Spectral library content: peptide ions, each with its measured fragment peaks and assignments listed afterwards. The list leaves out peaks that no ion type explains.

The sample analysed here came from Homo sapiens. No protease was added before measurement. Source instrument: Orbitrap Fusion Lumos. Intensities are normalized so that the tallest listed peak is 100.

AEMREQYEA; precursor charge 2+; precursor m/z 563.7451
```
102.06  10.1 (imm(E))
136.08  26.2 (imm(Y))
173.09  13.5 (a2)
201.09  39.5 (b2)
219.10  3.7 (y2)
265.12  4.8 (internal YE-28)
293.11  10.9 (internal YE)
364.16  1.1 (b6-18^2+)
382.16  2.8 (y3)
417.19  1.6 (internal EMR)
445.70  1.3 (b7-18^2+)
488.23  4.4 (b4)
510.22  1.0 (y4)
545.25  5.4 (internal MREQ)
589.28  2.0 (a5)
617.27  7.3 (b5)
717.34  13.9 (a6)
727.32  1.5 (b6-18)
745.33  86.9 (b6)
777.35  1.2 (y6-18)
795.37  5.1 (y6)
880.40  68.0 (a7)
890.38  1.2 (b7-18)
891.37  9.0 (b7-17)
908.40  100.0 (b7)
926.41  30.1 (y7)
1009.44  6.9 (a8)
1020.41  3.7 (b8-17)
1037.44  23.5 (b8)
1055.45  3.6 (y8)
```
Estimated confidence: very high

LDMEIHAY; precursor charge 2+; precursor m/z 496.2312
```
104.05  5.9 (imm(M))
110.07  11.1 (imm(H))
136.08  3.0 (imm(Y))
182.08  3.3 (y1)
201.12  28.0 (a2)
209.10  7.5 (internal HA)
219.08  1.8 (internal DM-28)
223.16  1.8 (internal IH-28)
229.12  31.7 (b2)
233.10  1.4 (internal ME-28)
247.08  1.5 (internal DM)
251.15  7.6 (internal IH)
253.12  2.3 (y2)
261.09  3.5 (internal ME)
322.19  5.6 (internal IHA)
360.16  1.4 (b3)
362.18  2.0 (internal EIH-18)
372.17  2.5 (y3-18)
376.12  7.7 (internal DME)
380.19  8.2 (internal EIH)
390.18  46.9 (y3)
451.23  5.1 (internal EIHA)
489.20  5.6 (b4)
503.26  21.9 (y4)
511.24  21.6 (internal MEIH)
614.30  6.2 (y5-18)
632.31  24.7 (y5)
739.35  2.2 (b6)
745.34  2.4 (y6-18)
763.35  77.4 (y6)
860.36  10.5 (y7-18)
878.37  100.0 (y7)
```
Estimated confidence: very high